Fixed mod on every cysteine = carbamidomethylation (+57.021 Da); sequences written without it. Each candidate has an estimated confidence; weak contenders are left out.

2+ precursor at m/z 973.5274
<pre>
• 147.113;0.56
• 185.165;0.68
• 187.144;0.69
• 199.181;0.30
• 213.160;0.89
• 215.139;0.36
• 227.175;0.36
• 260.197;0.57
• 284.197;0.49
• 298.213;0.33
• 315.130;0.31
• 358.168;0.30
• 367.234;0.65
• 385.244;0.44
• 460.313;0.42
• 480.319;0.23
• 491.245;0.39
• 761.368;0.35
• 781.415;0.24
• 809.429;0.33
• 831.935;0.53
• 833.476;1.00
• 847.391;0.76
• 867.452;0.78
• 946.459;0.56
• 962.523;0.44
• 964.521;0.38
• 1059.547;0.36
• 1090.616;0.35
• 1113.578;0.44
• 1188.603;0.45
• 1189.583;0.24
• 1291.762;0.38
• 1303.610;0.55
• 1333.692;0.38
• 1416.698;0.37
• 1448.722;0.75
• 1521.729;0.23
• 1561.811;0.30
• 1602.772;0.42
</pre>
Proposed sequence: VLATIDNEKEPFESLLK [99%]
Monoisotopic mass: 1945.0408 Da; Explained intensity: 66%; Protein's organism: Psylliodes chrysocephalus; Order not shown by the fragments: V1-L2, N7-E8, P11-E13, S14-L15
Assigned peaks:
ion	m/z
y1	147.113
y2	260.197
y4	460.313
y7	833.476
y8	962.523
y9	1090.616
y11	1333.692
y12	1448.722
y13	1561.811
y13^2+	781.415
y14^2+	831.935
y15^2+	867.452
b2	213.160
b3	284.197
b4	385.244
b10	1113.578
b4-H2O	367.234
b5-H2O	480.319
a2	185.165
precursor-H2O^2+	964.521
int TI-CO	187.144
int LL-CO	199.181
int TI	215.139
int LL	227.175

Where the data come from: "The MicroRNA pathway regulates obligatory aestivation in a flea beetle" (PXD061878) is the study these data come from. The sample material stems from Psylliodes chrysocephalus. The sample: material: whole body, adult females (pool of 4). Enzyme: trypsin. The instrument was Q Exactive, and the fragmentation method was HCD.